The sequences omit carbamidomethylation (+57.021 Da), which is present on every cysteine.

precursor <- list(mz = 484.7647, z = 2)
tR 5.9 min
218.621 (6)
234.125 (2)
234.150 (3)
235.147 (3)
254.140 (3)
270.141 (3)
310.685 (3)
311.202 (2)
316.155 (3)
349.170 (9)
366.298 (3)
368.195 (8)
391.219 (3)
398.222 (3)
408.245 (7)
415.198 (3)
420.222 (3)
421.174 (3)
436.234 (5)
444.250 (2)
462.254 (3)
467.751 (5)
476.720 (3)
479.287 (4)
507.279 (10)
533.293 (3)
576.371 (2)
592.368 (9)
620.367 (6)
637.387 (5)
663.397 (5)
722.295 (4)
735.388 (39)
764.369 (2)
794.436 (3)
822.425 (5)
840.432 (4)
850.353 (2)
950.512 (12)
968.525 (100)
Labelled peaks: 218.621: b4++ | 254.140: b5++ | 310.685: b6++ | 349.170: y3 | 368.195: b7++ | 408.245: a4 | 436.234: b4 | 444.250: y4-H2O | 462.254: y4 | 507.279: b5 | 533.293: y5 | 592.368: a6 | 620.367: b6 | 735.388: b7 | 822.425: b8 | 968.525: precursor
Call: RAAHALDSK
How sure: 0.99
Modified residues: none
Elemental formula: C40H69N15O13
Calculated monoisotopic mass: 967.5199 Da
Explained intensity: 72%
Bonds covered: 5 of 8
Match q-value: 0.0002
Measured neutral mass: 967.515 Da
Order taken from the database: R1-H4

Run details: The biological source of the sample is Caulobacter vibrioides NA1000. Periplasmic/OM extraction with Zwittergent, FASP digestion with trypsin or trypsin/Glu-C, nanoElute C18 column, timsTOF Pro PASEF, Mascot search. Sample conditions: strain: NA1000; medium: PYE. Proteins were proteolysed with trypsin. The peptides were measured on timsTOF Pro.